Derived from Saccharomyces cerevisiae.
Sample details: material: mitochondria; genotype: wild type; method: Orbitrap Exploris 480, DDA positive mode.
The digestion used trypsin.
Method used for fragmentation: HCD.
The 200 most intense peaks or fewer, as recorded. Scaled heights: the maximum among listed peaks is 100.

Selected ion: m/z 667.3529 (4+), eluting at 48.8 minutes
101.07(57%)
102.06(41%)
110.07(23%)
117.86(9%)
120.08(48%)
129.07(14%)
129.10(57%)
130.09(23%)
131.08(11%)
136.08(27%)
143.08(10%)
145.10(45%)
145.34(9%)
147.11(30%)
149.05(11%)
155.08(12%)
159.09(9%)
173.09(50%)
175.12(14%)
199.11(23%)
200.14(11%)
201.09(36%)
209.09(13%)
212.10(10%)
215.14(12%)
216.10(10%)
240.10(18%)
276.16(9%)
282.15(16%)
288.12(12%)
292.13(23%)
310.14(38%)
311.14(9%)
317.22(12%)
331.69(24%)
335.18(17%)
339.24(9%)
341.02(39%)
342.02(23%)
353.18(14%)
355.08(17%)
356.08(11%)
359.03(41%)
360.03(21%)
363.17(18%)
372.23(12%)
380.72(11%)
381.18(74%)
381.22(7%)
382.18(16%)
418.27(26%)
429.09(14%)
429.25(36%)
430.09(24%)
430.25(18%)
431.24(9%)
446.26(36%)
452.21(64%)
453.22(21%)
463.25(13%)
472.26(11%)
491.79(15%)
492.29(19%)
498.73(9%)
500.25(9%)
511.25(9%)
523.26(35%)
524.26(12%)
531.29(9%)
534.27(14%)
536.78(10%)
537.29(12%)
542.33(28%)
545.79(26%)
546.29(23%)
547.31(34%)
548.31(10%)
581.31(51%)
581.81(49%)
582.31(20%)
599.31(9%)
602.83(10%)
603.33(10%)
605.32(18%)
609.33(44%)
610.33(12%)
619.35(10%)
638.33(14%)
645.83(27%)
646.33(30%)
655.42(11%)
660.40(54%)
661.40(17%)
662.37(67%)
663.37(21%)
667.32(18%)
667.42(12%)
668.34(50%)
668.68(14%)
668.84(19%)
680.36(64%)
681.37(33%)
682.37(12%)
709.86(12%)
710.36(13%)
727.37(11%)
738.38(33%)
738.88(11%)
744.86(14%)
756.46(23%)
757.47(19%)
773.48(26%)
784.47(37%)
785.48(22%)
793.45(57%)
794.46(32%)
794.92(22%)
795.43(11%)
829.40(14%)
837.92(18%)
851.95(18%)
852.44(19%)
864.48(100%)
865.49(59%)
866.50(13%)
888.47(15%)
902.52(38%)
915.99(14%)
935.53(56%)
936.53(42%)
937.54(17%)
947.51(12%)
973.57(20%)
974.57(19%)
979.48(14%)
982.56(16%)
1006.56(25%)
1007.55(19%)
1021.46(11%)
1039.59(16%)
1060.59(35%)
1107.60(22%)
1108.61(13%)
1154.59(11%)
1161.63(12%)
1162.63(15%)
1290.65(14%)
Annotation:
mz,ion
101.07,Imm-Q
102.06,Imm-E
110.07,Imm-H
120.08,Imm-F
129.10,y1-H2O
130.09,y1-NH3
147.11,y1
282.15,internal PPS
288.12,internal SAE
310.14,internal DPP
317.22,y3
331.69,b6++
339.24,b3
381.18,internal ADPP
382.18,internal ADPP isotope
418.27,y4
463.25,b9-H2O++
472.26,b9++
534.27,internal PIHAD
536.78,b10-H2O++
545.79,b10++
546.29,b10++ isotope
547.31,y5
548.31,y5 isotope
581.31,b11++
581.81,b11++ isotope
582.31,b11++ 2nd isotope
645.83,b12++
646.33,b12++ isotope
660.40,y6
661.40,y6 isotope
662.37,b6
663.37,b6 isotope
680.36,y13-NH3++
709.86,b13++
710.36,b13++ isotope
744.86,b14-NH3++
756.46,y7-NH3
773.48,y7
902.52,y8
973.57,y9
974.57,y9 isotope
1060.59,y10
1161.63,b11
1162.63,b11 isotope
1290.65,b12
Proposed sequence: KPIHADPPSFAEQSTSAEILETGIK
Confidence: near certain, 99%
Molecular formula: C118H188N30O40; Calculated mass: 2665.3599 Da; Precursor error: +8.5 ppm; Intensity explained: 38%; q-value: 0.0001; Protein match: ATP synthase subunit beta, mitochondrial (ATP2, P00830); Position in protein: 148-172; Species: Saccharomyces cerevisiae; Precursor neutral mass: 2665.382 Da; Stretches of unproven order: K1-I3, H4-D6, P7-S9, S14-T15, G23-I24